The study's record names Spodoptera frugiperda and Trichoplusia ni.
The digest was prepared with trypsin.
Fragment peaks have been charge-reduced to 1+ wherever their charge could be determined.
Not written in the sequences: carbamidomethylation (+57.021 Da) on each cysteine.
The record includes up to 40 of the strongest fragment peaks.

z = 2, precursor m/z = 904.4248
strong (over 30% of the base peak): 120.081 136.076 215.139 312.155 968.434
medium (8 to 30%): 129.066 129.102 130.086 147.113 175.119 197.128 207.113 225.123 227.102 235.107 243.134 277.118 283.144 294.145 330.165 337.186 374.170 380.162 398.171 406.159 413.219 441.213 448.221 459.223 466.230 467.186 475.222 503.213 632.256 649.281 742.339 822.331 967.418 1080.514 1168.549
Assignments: y(1) (147.113) | y(2) (337.186) | y(3) (466.230) | y(5) (742.339) | y(7) (968.434) | y(9) (1168.549) | b(2) (243.134) | b(3) (330.165) | y(1)-H2O (129.102) | y(1)-NH3 (130.086) | y(3)-H2O (448.221) | b(2)-H2O (225.123) | b(3)-H2O (312.155) | b(4)-H2O (459.223) | a(2) (215.139) | internal SF-CO (207.113) | internal PE (227.102) | internal SF (235.107) | internal EF (277.118) | internal PEF (374.170) | internal SFY-H2O (380.162) | internal SFY (398.171) | internal EFE (406.159) | internal PEFE (503.213) | internal PEFEE (632.256) | internal PEFEEW[Trp->Kynurenin] (822.331) | immonium F (120.081) | immonium Y (136.076)
Putative peptide: EISFYSLPEFEEW[Trp->Kynurenin]K
Match probability: 90%
Elemental formula: C86H118N16O27
Theoretical neutral mass: 1806.8352 Da
Mass error: -0.1 ppm
Explained intensity: 83%
Cleavages seen: 8 of 13
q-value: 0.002
Observed mass: 1806.835 Da
Order not shown by the fragments: E1-I2, F4-Y5, S6-L7, P8-E9, F10-E11